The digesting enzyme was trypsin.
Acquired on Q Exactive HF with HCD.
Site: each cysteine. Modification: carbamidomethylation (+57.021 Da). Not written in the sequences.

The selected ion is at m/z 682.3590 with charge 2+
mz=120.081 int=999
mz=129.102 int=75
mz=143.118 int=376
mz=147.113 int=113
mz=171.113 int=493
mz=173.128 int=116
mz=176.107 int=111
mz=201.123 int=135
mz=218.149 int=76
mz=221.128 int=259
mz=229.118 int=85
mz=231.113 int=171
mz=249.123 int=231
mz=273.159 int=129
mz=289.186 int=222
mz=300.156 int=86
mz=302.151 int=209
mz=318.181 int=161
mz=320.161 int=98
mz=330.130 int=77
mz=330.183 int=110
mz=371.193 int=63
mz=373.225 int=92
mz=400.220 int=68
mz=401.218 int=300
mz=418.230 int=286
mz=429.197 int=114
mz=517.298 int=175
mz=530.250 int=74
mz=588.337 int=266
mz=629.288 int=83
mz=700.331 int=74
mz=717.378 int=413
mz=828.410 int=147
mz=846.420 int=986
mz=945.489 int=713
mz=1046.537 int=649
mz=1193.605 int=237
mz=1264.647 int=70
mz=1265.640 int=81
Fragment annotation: immonium F at 120.081, y1-H2O+ at 129.102, a2+ at 143.118, y1+ at 147.113, b2+ at 171.113, y2-NH3+ at 201.123, y2+ at 218.149, internal FT-CO at 221.128, internal VE at 229.118, internal FT-H2O at 231.113, internal FT at 249.123, y3+ at 289.186, internal EAV at 300.156, internal AFT-H2O at 302.151, b3+ at 318.181, internal AFT at 320.161, internal EEA at 330.130, internal AVEA at 371.193, y4-H2O+ at 400.220, b4-H2O+ at 401.218, y4+ at 418.230, internal VEEA at 429.197, y5+ at 517.298, y6+ at 588.337, y7+ at 717.378, y8-H2O+ at 828.410, y8+ at 846.420, y9+ at 945.489, y10+ at 1046.537, y11+ at 1193.605, y12+ at 1264.647, y12+ isotope at 1265.640
Potential peptides:
* VAFTVEEAVEAAK (secure)
Formula: C61H98N14O21
Cleavages seen: 12 of 12
Neutral mass: 1362.703 Da
Residues whose order the peaks leave open: none